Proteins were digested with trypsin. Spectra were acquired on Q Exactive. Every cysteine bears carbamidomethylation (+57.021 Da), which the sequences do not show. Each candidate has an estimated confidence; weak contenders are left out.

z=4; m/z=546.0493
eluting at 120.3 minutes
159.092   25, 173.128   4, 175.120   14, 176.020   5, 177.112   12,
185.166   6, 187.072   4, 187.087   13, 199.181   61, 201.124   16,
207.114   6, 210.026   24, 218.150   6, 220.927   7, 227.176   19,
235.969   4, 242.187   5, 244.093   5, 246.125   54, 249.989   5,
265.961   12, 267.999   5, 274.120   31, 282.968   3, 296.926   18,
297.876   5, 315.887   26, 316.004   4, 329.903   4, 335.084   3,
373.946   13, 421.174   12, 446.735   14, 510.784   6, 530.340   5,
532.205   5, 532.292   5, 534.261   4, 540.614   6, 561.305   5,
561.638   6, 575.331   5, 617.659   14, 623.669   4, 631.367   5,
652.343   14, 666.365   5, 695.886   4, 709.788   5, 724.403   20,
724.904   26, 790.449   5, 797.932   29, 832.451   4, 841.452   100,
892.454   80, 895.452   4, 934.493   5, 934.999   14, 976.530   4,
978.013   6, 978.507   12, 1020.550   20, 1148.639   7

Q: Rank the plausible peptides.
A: ILSWSFGEIKKPETINYR (very high, 99%)

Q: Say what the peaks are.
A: 159.092 is immonium W, 173.128 is internal-LS-CO, 175.120 is y1, 187.072 is internal-GE, 199.181 is a2, 201.124 is internal-LS, 227.176 is b2, 242.187 is internal-IK, 246.125 is internal-SW-CO, 274.120 is internal-SW, 421.174 is internal-SFGE, 446.735 is y7^2, 510.784 is y8^2, 532.292 is y13^3, 561.305 is y14^3, 561.638 is y14^3 M+1, 631.367 is y10^2, 652.343 is y16^3, 666.365 is y5, 695.886 is y11^2, 724.403 is y12^2, 724.904 is y12^2 M+1, 797.932 is y13^2, 832.451 is y14-H2O^2, 841.452 is y14^2, 892.454 is y7, 934.493 is y15^2, 978.013 is y16^2, 978.507 is y16^2 M+1, 1020.550 is y8, 1148.639 is y9

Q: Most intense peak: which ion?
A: That peak, m/z 841.452, is y14^2: the last 14 residues (SFGEIKKPETINYR), charge 2+.

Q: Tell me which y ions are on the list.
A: y1, y5, y7, y8, y9, y10, y11, y12, y13, y14, y15 and y16.